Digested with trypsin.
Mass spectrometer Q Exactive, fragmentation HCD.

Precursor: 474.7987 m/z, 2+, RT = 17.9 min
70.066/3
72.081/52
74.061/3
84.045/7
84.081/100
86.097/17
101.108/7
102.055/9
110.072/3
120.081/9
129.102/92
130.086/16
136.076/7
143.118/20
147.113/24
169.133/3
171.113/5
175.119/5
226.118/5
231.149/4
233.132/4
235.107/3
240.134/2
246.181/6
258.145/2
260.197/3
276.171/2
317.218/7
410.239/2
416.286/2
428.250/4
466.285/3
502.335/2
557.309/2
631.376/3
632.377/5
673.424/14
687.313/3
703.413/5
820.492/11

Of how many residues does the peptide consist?
The peptide has 9 residues.

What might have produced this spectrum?
#1 KFGTVVAVK, 99%

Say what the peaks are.
84.081 (imm(K-NH3)), 129.102 (y1-H2O), 72.081 (imm(V)), 147.113 (y1), 130.086 (y1-NH3), 673.424 (y7), 820.492 (y8), 120.081 (imm(F)), 101.108 (a1), 317.218 (y3), 246.181 (y2), 703.413 (b7), 632.377 (b6), 74.061 (imm(T)), 466.285 (prec-NH3²⁺), 416.286 (y4), 276.171 (b2), 240.134 (internal-GTV-H2O), 258.145 (internal-GTV)